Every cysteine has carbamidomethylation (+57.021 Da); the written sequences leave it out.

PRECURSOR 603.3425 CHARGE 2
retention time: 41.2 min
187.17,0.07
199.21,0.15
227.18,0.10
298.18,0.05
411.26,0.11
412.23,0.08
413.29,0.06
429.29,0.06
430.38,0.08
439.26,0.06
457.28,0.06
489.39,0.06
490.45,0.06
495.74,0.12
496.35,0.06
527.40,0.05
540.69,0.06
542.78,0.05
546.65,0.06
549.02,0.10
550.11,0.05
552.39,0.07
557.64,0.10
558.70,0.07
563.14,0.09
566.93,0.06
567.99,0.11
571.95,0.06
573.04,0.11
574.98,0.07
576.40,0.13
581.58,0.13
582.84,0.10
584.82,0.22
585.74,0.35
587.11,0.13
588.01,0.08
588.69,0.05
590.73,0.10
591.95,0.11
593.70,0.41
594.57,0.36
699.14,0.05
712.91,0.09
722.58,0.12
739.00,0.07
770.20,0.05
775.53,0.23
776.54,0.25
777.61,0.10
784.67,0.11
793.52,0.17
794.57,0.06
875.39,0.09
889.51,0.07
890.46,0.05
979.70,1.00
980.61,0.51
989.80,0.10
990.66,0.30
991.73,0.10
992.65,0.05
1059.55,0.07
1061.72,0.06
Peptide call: LIGEAEYVIAK (very high)
Modified residues: none
Molecular formula: C56H92N12O17
Calculated monoisotopic mass: 1204.6703 Da
Mass error: +0.1 ppm
Explained intensity: 42%
Bonds covered: 7 of 10
Protein: Carboxypeptidase (ACA1_366260, L8GMG2)
Position in protein: 236-246
Taxon: Acanthamoeba castellanii
Precursor neutral mass: 1204.670 Da
Order not fixed by the main ion series: G3-E4, I9-A10
Assigned peaks: 430.38 y4+ | 593.70 y5+ | 722.58 y6+ | 793.52 y7+ | 979.70 y9+ | 227.18 b2+ | 776.54 b7+ | 875.39 b8+ | 1059.55 b10+ | 576.40 y5-NH3+ | 775.53 y7-H2O+ | 199.21 a2+ | 777.61 b7+ iso1 | 794.57 y7+ iso1 | 980.61 y9+ iso1

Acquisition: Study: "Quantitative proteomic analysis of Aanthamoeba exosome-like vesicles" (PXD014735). Sample from Acanthamoeba castellanii. The sample: strain: ATCC 30010; material: extracellular vesicles from culture supernatant; medium: PYG medium (proteose peptone yeast extract glucose); extract: exosome-like vesicle protein, trypsin digest, desalted. The digesting enzyme was trypsin. Peptides were fragmented with CID and the spectra were recorded on LTQ Orbitrap. Low-resolution MS/MS; allow 0.5 m/z on fragment masses.